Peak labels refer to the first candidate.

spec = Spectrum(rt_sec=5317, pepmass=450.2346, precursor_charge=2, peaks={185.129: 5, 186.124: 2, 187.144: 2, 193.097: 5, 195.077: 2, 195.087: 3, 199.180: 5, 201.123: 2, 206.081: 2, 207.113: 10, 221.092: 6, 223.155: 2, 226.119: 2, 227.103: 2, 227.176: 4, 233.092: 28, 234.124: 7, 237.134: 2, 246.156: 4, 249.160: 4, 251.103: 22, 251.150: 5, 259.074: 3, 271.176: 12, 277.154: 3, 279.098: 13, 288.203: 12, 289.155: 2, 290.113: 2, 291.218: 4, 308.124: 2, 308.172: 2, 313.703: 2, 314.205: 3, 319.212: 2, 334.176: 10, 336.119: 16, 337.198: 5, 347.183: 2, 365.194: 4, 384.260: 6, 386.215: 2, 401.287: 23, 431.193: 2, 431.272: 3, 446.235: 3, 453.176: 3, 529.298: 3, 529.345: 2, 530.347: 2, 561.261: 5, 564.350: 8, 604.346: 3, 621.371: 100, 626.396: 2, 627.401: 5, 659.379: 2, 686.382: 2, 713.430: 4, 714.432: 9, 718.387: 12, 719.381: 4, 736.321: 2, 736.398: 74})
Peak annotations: internal-GY-CO (193.097); internal-LL-CO (199.180); internal-GY (221.092); internal-LL (227.176); internal-YL-CO (249.160); a2+ (251.103); y2-NH3+ (271.176); internal-YL (277.154); b2+ (279.098); y2+ (288.203); a3+ (308.124); internal-GYL (334.176); b3+ (336.119); y3-NH3+ (384.260); y3+ (401.287); y4+ (564.350); y5-NH3+ (604.346); y5+ (621.371); y6-H2O+ (718.387); y6+ (736.398)
Peptide matches:
1) YDGYLLR, probability 99%
Modified residues: none; Monoisotopic mass: 898.4549 Da; Error: -0.2 ppm; Bonds covered: 5 of 6; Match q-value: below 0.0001; Species: Chlorobaculum tepidum; Neutral mass: 898.455 Da; Stretches of unproven order: L6-R7

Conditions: The analysed material came from Chlorobaculum tepidum TLS. Label-free proteomics of the green sulfur bacterium Chlorobaculum tepidum at different metabolic states: sulfur production (10 h), start (20 h) and end (40 h) of sulfur consumption after incubation. Whole cell lysates and purified extracellular sulfur globules were analysed. The sample: material: whole cell lysate; time: 20 hours post incubation. The digest was prepared with trypsin. Frag. method: HCD.